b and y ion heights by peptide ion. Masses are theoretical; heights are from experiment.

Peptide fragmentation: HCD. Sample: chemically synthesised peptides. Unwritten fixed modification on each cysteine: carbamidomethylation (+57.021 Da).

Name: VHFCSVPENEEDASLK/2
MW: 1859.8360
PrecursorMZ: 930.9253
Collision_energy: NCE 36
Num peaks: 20
147.113 9 y1
237.135 100 b2
260.197 7 y2
347.229 8 y3
384.203 46 b3
418.266 15 y4
533.293 11 y5
544.234 6 b4
600.261 2 b10²⁺
631.266 12 b5
662.336 9 y6
730.334 12 b6
791.378 6 y7
881.391 5 y15²⁺
905.421 9 y8
1131.516 56 y10
1230.585 4 y11
1317.617 6 y12
1477.647 4 y13
1624.716 2 y14

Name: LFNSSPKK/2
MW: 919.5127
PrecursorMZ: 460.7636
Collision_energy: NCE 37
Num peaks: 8
147.113 100 y1
230.150 16 y4²⁺
261.160 7 b2
275.208 7 y2
372.261 11 y3
546.325 4 y5
660.367 22 y6
807.436 10 y7

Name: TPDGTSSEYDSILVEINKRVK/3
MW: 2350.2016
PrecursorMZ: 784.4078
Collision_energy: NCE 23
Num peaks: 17
147.113 21 y1
199.108 43 b2
314.135 22 b3
371.156 20 b4
472.204 26 b5
493.311 11 y8²⁺
644.420 9 y5
649.911 19 y11²⁺
757.504 11 y6
788.956 32 y13²⁺
853.478 23 y14²⁺
886.547 15 y7
896.994 59 y15²⁺
940.510 95 y16²⁺
985.615 17 y8
1019.544 79 y18²⁺
1077.058 100 y19²⁺

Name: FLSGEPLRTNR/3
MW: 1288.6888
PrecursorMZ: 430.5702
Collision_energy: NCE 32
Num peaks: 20
175.119 7 y1
261.160 4 b2
273.659 1 y4²⁺
289.162 1 y2
330.201 1 y5²⁺
348.192 1 b3
378.727 22 y6²⁺
390.210 2 y3
443.249 1 y7²⁺
450.751 1 b8²⁺
471.759 8 y8²⁺
501.274 1 b9²⁺
515.275 100 y9²⁺
546.311 1 y4
571.817 20 y10²⁺
659.395 1 y5
756.448 1 y6
900.494 1 b8
942.512 1 y8
1029.544 1 y9

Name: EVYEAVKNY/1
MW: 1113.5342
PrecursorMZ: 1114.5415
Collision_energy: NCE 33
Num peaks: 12
229.118 29 b2
296.124 20 y2
392.182 34 b3
424.219 85 y3
521.224 57 b4
523.287 20 y4
592.261 100 b5
594.325 11 y5
691.330 25 b6
723.367 8 y6
886.430 9 y7
933.468 25 b8

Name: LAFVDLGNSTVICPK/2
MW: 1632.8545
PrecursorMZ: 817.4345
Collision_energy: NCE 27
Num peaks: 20
147.113 38 y1
185.128 38 b2
244.166 65 y2
332.197 88 b3
404.196 64 y3
431.265 18 b4
517.280 31 y4
546.292 37 b5
616.349 20 y5
659.376 13 b6
716.398 11 b7
717.396 21 y6
725.374 28 y13²⁺
804.428 29 y7
830.441 15 b8
918.471 34 y8
975.493 100 y9
1088.577 41 y10
1203.604 69 y11
1302.672 23 y12

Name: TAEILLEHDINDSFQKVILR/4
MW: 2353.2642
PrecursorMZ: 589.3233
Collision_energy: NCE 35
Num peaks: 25
173.092 100 b2
175.119 69 y1
288.203 21 y2
302.135 28 b3
314.729 6 y5²⁺
401.287 45 y3
452.292 5 y7²⁺
495.808 24 y8²⁺
500.355 63 y4
528.955 13 y13³⁺
553.322 5 y9²⁺
609.664 6 y15³⁺
610.343 15 y10²⁺
628.450 59 y5
647.358 19 y16³⁺
666.885 12 y11²⁺
724.399 22 y12²⁺
756.509 37 y6
792.928 33 y13²⁺
857.450 15 y14²⁺
903.577 13 y7
913.992 13 y15²⁺
970.534 9 y16²⁺
990.609 13 y8
1105.636 9 y9

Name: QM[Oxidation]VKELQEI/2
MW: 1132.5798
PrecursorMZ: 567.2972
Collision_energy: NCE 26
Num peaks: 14
132.102 81 y1
261.145 43 y2
276.101 20 b2
375.170 11 b3
389.203 10 y3
437.229 9 b7²⁺
501.750 100 b8²⁺
632.307 11 b5
745.391 31 b6
759.425 29 y6
858.493 44 y7
873.450 56 b7
1002.492 30 b8
1005.529 10 y8

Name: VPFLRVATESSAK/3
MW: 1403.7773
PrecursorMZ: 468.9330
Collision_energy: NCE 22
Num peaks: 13
147.113 1 y1
197.128 7 b2
218.150 1 y2
311.656 1 y6²⁺
344.197 1 b3
392.214 1 y4
392.247 1 b7²⁺
474.759 2 y9²⁺
521.257 1 y5
531.301 9 y10²⁺
604.835 57 y11²⁺
622.304 2 y6
653.362 100 y12²⁺

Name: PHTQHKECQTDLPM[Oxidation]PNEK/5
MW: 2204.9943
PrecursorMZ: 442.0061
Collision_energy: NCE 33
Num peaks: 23
147.113 16 y1
235.119 47 b2
244.129 5 y4²⁺
276.155 16 y2
301.146 3 b5²⁺
336.167 3 b3
366.173 5 y6²⁺
382.842 2 b9³⁺
390.198 21 y3
416.524 6 b10³⁺
454.867 53 b11³⁺
464.225 7 b4
487.251 100 y4
492.561 4 b12³⁺
509.730 2 b8²⁺
573.759 6 b9²⁺
601.284 8 b5
624.283 13 b10²⁺
624.286 13 y15³⁺
634.286 12 y5
681.796 96 b11²⁺
738.338 4 b12²⁺
858.422 2 b7

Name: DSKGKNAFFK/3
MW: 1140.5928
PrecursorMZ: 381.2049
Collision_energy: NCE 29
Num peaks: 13
147.113 100 y1
166.084 7 b3²⁺
203.066 8 b2
294.181 47 y2
406.227 22 y7²⁺
441.250 32 y3
470.274 27 y8²⁺
498.251 9 b9²⁺
512.287 41 y4
513.790 32 y9²⁺
516.278 14 b5
626.330 15 y5
811.446 8 y7

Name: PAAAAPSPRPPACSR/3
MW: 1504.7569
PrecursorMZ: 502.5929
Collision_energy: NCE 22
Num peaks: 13
169.097 24 b2
175.119 1 y1
240.134 14 b3
311.171 14 b4
382.208 22 b5
410.227 1 b9²⁺
470.743 1 y8²⁺
493.219 1 y4
562.785 82 y10²⁺
598.304 32 y11²⁺
633.822 34 y12²⁺
669.341 100 y13²⁺
704.859 51 y14²⁺